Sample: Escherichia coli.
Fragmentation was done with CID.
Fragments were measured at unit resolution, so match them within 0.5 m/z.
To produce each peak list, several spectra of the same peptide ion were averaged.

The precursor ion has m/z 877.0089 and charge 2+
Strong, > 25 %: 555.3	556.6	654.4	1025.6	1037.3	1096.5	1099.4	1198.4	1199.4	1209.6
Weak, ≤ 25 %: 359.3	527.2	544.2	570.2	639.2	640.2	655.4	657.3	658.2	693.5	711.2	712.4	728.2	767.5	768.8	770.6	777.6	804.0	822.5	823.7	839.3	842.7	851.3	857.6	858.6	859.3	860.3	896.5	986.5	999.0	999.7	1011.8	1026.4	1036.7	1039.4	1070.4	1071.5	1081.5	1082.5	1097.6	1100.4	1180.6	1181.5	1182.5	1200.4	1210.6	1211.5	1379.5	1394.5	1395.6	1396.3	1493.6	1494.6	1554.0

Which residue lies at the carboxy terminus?
Lysine, K.

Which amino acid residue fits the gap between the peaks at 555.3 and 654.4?
Observed difference: 99.1. Matching residue: valine (V). Residue mass: 99.1.

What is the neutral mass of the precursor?
1752.003 Da, calculated as (m/z − 1.00728) × 2.

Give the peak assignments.
359.3 is y3; 555.3 is y5; 654.4 is y6; 767.5 is y7; 896.5 is y8; 1025.6 is y9; 1096.5 is y10; 1209.6 is y11; 1554.0 is y15; 777.6 is y15^2+; 544.2 is b6; 657.3 is b7; 728.2 is b8; 986.5 is b10; 1099.4 is b11; 1198.4 is b12; 1394.5 is b14; 1493.6 is b15; 527.2 is b6-17; 639.2 is b7-18; 640.2 is b7-17; 711.2 is b8-17; 839.3 is b9-18; 1081.5 is b11-18; 1082.5 is b11-17; 1180.6 is b12-18; 1181.5 is b12-17; 1071.5 is a11; 655.4 is y6 isotope; 1026.4 is y9 isotope; 1097.6 is y10 isotope; 1100.4 is b11 isotope; 1182.5 is b12-17 isotope; 1199.4 is b12 isotope; 1210.6 is y11 isotope; 1395.6 is b14 isotope; 1494.6 is b15 isotope

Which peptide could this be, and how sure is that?
AQSSGILAEEIVPVVLK, secure